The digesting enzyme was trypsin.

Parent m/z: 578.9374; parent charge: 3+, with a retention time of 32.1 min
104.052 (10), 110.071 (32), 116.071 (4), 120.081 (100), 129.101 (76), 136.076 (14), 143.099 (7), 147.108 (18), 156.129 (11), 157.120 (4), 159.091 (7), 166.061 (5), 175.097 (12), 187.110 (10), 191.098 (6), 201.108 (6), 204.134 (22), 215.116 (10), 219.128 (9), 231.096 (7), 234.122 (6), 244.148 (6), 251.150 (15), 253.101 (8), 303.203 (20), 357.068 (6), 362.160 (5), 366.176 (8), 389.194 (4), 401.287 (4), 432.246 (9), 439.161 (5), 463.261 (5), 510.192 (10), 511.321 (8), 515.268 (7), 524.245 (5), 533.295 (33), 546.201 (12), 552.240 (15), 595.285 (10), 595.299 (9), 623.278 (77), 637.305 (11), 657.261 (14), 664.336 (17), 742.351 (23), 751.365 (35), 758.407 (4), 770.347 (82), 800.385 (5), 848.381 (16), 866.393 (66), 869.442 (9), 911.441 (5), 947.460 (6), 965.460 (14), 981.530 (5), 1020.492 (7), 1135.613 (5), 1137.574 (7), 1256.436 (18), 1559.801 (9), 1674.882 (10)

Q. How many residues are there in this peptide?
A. Number of residues: 16.

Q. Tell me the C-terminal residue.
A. Lysine [K].

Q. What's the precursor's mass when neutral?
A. Result 1733.790 Da; calc: (m/z − 1.00728) × 3.

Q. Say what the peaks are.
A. 204.134 is y2 | 303.203 is y3 | 432.246 is y4 | 533.295 is y5 | 664.336 is y6 | 751.365 is y7 | 866.393 is y8 | 965.460 is y9 | 251.150 is b2 | 366.176 is b3 | 552.240 is b5 | 623.278 is b6 | 770.347 is b7 | 129.101 is y1-H2O | 187.110 is y2-NH3 | 848.381 is y8-H2O | 524.245 is a5 | 595.285 is a6 | 742.351 is a7 | 231.096 is int. TE | 439.161 is int. HDGE | 104.052 is imm M | 110.071 is imm H | 120.081 is imm F

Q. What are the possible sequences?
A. IHDGEAFVDSMTEVGK - confident

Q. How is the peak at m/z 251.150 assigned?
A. m/z 251.150 is labelled b2, which refers to the first 2 residues (IH), charge 1+.

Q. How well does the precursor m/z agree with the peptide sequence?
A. The mass error is -1.5 ppm, as the calculated m/z is 578.9383.

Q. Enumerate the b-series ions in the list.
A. b2, b3, b5, b6 and b7.